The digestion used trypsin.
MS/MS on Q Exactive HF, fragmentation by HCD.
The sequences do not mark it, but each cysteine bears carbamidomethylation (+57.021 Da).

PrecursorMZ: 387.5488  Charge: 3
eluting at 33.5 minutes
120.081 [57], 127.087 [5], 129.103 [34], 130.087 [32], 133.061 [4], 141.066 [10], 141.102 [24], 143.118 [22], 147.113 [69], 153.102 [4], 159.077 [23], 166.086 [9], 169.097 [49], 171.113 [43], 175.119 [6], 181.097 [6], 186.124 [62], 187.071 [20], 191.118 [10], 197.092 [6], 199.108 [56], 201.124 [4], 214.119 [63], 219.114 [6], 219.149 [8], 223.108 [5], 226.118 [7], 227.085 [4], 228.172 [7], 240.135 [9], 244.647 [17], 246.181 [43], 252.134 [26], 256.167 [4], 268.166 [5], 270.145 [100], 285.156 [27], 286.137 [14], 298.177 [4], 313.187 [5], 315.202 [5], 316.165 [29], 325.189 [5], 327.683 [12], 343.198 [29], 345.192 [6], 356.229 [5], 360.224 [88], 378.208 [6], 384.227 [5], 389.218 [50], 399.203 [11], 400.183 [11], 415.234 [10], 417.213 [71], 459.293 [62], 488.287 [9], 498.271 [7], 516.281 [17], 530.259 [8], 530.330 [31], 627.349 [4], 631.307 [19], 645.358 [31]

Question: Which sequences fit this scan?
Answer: TPAFVDAVNVK
Match probability: 0.99

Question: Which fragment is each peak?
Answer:
mz,ion
120.081,immonium F
129.103,y1-H2O
130.087,y1-NH3
141.102,PA-CO internal
147.113,y1
159.077,DA-CO internal
169.097,PA internal
171.113,a2
181.097,b2-H2O
186.124,VN-CO internal
187.071,DA internal
191.118,AF-CO internal
199.108,b2
214.119,VN internal
219.114,AF internal
228.172,y2-H2O
246.181,y2
252.134,b3-H2O
270.145,b3
285.156,AVN internal
313.187,VNV internal
316.165,PAF internal
343.198,y3-NH3
360.224,y3
384.227,AVNV internal
389.218,a4
399.203,b4-H2O
400.183,DAVN internal
415.234,PAFV internal
417.213,b4
459.293,y4
488.287,a5
498.271,b5-H2O
516.281,b5
530.259,PAFVD internal
530.330,y5
627.349,y6-H2O
631.307,b6
645.358,y6

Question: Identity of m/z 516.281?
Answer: For m/z 516.281, the assignment is b5: the first 5 residues (TPAFV), charge 1+.

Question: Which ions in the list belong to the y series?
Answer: y1, y2, y3, y4, y5 and y6.

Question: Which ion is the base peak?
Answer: The identity of the m/z 270.145 peak is b3: the first 3 residues (TPA), charge 1+.

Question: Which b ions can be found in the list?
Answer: b2, b3, b4, b5 and b6.